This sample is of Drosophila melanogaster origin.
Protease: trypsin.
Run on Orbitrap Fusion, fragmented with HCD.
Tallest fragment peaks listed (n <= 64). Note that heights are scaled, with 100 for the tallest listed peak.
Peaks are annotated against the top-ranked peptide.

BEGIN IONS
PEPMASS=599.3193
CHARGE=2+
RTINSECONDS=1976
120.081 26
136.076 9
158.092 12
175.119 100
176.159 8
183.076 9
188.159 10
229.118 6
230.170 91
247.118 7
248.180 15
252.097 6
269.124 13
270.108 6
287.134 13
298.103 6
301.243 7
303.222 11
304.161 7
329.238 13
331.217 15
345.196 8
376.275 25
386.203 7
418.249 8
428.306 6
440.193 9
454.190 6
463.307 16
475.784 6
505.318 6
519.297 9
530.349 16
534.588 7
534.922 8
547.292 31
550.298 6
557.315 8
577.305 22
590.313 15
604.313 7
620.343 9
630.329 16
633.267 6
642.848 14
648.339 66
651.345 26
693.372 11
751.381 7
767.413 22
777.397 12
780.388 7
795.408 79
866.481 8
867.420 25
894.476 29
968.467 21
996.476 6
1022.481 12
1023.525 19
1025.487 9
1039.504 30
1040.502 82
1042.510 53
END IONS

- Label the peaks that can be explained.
  - y(1) +R, 175.119
- y(2) +E, 304.161
- y(4) +FV, 550.298
- y(5) +T, 651.345
- y(6) +E, 780.388
- y(7) +S, 867.420
- b(1) +[TMT6plex]-T, 331.217
- b(2) +S, 418.249
- b(3) +E, 547.292
- b(4) +T, 648.339
- b(5) +F, 795.408
- b(6) +V, 894.476
- b(7) +E, 1023.525
- y(1)-NH3, 158.092
- y(2)-NH3, 287.134
- y(3)-NH3, 386.203
- b(4)-H2O, 630.329
- b(5)-H2O, 777.397
- a(1), 303.222
- a(3), 519.297
- a(4), 620.343
- a(5), 767.413
- a(6), 866.481
- parent-H2O(2+), 590.313
- int VE, 229.118
- immonium F, 120.081
- intact tag, 230.170

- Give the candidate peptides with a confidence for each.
  - [TMT6plex]-TSETFVER (firm)

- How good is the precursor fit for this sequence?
  Theoretical m/z 599.3193; mass error 0.0 ppm.

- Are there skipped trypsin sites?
  Missed cleavages: none.

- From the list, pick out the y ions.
  y1, y2, y4, y5, y6 and y7.

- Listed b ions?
  b1, b2, b3, b4, b5, b6 and b7.